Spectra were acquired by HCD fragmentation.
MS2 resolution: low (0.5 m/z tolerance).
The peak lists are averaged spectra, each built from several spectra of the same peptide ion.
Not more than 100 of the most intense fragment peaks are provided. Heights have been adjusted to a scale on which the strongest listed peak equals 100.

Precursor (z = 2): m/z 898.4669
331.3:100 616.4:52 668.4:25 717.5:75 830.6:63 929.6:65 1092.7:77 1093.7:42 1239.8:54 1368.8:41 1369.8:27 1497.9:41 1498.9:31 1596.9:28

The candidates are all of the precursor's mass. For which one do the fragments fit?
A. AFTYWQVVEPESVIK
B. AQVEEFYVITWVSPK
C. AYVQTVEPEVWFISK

Pick B, AQVEEFYVITWVSPK. Totals of matched b and y ions: 0 for A, 10 for B and 0 for C.

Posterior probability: 99%
Peak assignments: y3 (331.3) | y5 (616.4) | y6 (717.5) | y7 (830.6) | y8 (929.6) | y9 (1092.7) | y9 iso1 (1093.7) | y10 (1239.8) | y11 (1368.8) | y11 iso1 (1369.8) | y12 (1497.9) | y12 iso1 (1498.9) | y13 (1596.9)